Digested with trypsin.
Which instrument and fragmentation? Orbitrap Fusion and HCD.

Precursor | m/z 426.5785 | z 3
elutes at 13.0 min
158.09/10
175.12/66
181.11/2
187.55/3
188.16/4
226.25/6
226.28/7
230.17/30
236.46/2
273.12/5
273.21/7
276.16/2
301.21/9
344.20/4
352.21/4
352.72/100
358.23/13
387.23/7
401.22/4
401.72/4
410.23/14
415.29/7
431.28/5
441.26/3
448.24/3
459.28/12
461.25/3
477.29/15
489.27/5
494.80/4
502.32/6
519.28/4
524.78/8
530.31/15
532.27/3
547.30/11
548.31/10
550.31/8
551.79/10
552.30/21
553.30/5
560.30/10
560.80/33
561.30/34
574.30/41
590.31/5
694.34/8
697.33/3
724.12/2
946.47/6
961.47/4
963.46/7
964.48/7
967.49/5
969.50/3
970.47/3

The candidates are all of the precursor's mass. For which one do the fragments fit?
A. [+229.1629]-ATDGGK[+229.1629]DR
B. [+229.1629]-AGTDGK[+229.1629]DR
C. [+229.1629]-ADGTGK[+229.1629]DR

The answer is [+229.1629]-AGTDGK[+229.1629]DR, option B.

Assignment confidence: very high
Peak identities: y1-NH3 = 158.09, y1 = 175.12, cleaved tag = 230.17, y2-NH3 = 273.12, a1 = 273.21, b1 = 301.21, y4-NH3²⁺ = 344.20, y4²⁺ = 352.72, b2 = 358.23, y5-H2O²⁺ = 401.22, y5-NH3²⁺ = 401.72, y5²⁺ = 410.23, internal GK[+229.1629] = 415.29, a3 = 431.28, b3-H2O = 441.26, b3 = 459.28, y7²⁺ = 489.27, b6²⁺ = 494.80, internal DGK[+229.1629] = 530.31, b7²⁺ = 552.30, b4 = 574.30